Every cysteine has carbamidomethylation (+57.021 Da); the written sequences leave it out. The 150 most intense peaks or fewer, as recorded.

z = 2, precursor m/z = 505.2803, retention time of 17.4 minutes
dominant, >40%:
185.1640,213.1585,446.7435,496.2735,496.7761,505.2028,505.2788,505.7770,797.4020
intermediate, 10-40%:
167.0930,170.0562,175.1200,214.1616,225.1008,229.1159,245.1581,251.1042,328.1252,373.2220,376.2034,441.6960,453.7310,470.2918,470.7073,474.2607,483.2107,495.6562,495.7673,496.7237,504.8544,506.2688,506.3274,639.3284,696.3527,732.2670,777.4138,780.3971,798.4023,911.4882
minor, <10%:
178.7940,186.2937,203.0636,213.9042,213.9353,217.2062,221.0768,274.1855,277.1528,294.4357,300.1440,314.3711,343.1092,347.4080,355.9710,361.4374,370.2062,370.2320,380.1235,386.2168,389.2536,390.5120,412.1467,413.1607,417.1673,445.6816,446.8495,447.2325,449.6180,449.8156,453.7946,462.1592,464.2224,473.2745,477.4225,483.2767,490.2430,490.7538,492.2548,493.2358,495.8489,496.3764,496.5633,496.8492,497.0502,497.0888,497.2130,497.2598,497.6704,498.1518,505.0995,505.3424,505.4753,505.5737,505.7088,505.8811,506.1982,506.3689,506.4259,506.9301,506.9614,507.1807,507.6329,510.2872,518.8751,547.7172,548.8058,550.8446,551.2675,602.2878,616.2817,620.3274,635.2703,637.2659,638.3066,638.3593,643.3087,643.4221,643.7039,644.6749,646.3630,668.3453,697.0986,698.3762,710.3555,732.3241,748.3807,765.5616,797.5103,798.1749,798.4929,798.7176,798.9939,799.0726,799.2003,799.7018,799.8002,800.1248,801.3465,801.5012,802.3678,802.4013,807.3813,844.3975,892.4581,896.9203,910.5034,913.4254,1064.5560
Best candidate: VLEQGK[Carbamyl]HR
Assignment confidence: 30%
Matched peaks:
* 175.1200 = y1
* 483.2767 = y3
* 797.4020 = y6
* 910.5034 = y7
* 213.1585 = b2
* 698.3762 = b6
* 892.4581 = y7-H2O
* 446.7435 = y7-H2O++
* 447.2325 = y7-NH3++
* 185.1640 = a2
* 496.2735 = parent-H2O++
* 505.2788 = parent++
* 214.1616 = b2 iso1
* 798.4023 = y6 iso1

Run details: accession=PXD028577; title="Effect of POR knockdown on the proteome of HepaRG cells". Source organism: Homo sapiens. Proteomic effects of CRISPR/Cas9-mediated POR knockdown in the human hepatic cell line HepaRG were studied. Two independent POR knockdown lines were compared with a vector control line using label-free LC-MS/MS, with three biological replicates each. Recorded for this sample: strain: HepaRG; material: differentiated HepaRG cells. Enzyme: trypsin. Mass spectrometer: 6550 iFunnel Q-TOF LC/MS.